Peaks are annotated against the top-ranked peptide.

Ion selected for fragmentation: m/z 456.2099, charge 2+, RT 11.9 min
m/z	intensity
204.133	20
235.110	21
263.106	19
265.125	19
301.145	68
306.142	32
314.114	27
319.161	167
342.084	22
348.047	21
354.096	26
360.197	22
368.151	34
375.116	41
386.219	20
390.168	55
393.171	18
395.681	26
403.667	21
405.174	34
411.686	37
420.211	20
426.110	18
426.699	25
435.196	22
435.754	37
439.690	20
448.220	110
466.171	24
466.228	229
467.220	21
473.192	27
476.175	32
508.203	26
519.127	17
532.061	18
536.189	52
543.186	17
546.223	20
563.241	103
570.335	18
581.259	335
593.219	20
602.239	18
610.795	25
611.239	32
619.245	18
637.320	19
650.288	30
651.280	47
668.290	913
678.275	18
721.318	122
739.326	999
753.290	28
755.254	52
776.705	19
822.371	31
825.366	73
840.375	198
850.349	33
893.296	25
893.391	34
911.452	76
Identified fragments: 204.133 -> y2 | 319.161 -> y3 | 411.686 -> y8-H2O 2+ | 448.220 -> y4-H2O | 466.228 -> y4 | 563.241 -> y5-H2O | 581.259 -> y5 | 668.290 -> y6 | 721.318 -> y7-H2O | 739.326 -> y7 | 822.371 -> y8-H2O | 840.375 -> y8
Possible identities:
1. ATASDFDGK	99%
Formula: C38H58N10O16
Error: +2.2 ppm
Backbone bonds with an ion: 7 of 8
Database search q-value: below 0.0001
Species: Flavobacterium johnsoniae
Order not shown by the fragments: G8-K9

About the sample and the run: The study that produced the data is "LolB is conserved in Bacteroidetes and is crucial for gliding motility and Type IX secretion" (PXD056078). This sample is of Flavobacterium johnsoniae origin. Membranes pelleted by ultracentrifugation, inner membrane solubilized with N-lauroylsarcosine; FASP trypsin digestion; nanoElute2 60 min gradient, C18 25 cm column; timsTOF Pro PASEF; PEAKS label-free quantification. The digest was prepared with trypsin. Instrument | timsTOF Pro.